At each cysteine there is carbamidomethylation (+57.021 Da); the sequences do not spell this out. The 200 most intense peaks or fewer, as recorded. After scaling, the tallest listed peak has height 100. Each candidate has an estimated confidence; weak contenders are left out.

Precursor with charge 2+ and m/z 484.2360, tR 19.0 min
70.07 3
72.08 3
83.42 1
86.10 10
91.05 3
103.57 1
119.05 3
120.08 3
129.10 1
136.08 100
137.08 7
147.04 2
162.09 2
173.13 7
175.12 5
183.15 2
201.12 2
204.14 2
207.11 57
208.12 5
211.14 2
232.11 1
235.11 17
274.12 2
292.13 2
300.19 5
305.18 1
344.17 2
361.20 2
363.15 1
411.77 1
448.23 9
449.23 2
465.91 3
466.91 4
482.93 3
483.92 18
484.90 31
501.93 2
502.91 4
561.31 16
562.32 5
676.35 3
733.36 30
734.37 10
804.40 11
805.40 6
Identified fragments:
175.12  y1 +R
361.20  y2 +W
448.23  y3 +S
561.31  y4 +I
676.35  y5 +D
733.36  y6 +G
804.40  y7 +A
235.11  b2 +YA
292.13  b3 +G
344.17  y2-17
274.12  b3-18
207.11  a2
173.13  internal IS-28
201.12  internal IS
86.10  immonium L/I
136.08  immonium Y
137.08  immonium Y isotope
208.12  a2 isotope
449.23  y3 isotope
562.32  y4 isotope
734.37  y6 isotope
805.40  y7 isotope
Suggested sequence: YAGDISWR
Probability correct: 0.99
Theoretical neutral mass: 966.4559 Da
Precursor mass error: +1.6 ppm
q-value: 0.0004

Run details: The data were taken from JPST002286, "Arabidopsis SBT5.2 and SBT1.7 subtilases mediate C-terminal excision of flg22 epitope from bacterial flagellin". Conditions of this sample: organism: Arabidopsis thaliana; strain: Columbia; material: native 2D gel piece of submerged culture medium; genotype: wild type; medium: B5 liquid medium with 1% sucrose; extract: in-gel Lys-C/trypsin digest. Proteins were subjected to digestion with trypsin. Instrument = Q Exactive; fragmentation = HCD.